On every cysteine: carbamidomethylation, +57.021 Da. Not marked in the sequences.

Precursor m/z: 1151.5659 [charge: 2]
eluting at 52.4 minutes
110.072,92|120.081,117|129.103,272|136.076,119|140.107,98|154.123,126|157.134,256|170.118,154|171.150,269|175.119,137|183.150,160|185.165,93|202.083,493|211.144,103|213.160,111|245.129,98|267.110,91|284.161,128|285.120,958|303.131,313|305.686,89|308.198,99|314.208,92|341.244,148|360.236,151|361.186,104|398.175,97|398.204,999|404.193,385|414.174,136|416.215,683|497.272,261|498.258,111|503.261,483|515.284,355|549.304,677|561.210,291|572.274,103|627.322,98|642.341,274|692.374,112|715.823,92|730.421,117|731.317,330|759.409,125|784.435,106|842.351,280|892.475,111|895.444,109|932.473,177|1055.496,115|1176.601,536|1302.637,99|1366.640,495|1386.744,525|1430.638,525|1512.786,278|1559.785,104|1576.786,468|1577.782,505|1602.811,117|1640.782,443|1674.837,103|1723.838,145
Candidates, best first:
* NSTIVFPLPVDM(ox)LQGIM(ox)GSNH: 99%
Modified residues: oxidation on M12 and oxidation on M17
Precursor mass error: +1.7 ppm
Share of listed intensity explained: 57%
Bonds covered: 10 of 20
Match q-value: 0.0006
Precursor neutral mass: 2301.117 Da
Annotation: 110.07 [Imm-H] | 120.08 [Imm-F] | 183.15 [int(PL-CO)] | 185.17 [int(IV-CO)] | 202.08 [b_2] | 211.14 [int(PL)] | 213.16 [int(IV)] | 245.13 [int(FP)] | 285.12 [b_3-H2O] | 303.13 [b_3] | 308.20 [int(PLP)] | 314.21 [int(TIV)] | 398.20 [b_4-H2O] | 414.17 [y_4] | 416.22 [b_4] | 497.27 [b_5-H2O] | 498.26 [b_5-NH3] | 515.28 [b_5] | 561.21 [y_5] | 572.27 [int(PVDM(ox)L)] | 715.82 [y_13 2+] | 731.32 [y_7] | 759.41 [b_7] | 842.35 [y_8-NH3] | 1055.50 [y_10-CH4SO] | 1366.64 [y_13-CH4SO] | 1430.64 [y_13] | 1576.79 [y_15-CH4SO] | 1577.78 [y_15-CH4SO isotope] | 1640.78 [y_15]

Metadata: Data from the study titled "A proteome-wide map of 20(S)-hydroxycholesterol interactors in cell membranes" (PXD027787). Material from Mus musculus was analysed. A biotinylated, photoreactive chemoproteomics probe mimicking the osteogenic oxysterol 20(S)-hydroxycholesterol was used to map its protein interactors in membranes of living mouse fibroblasts. Probe pulldowns with competition by 20(S)-hydroxycholesterol and related sterols were quantified by TMT multiplexing or label-free analysis. Sample conditions: strain: NIH3T3; material: cell lysate; extract: biotinylated 20(S)-hydroxycholesterol probe pulldown. Peptides were produced with trypsin as the protease. The data were collected using HCD fragmentation.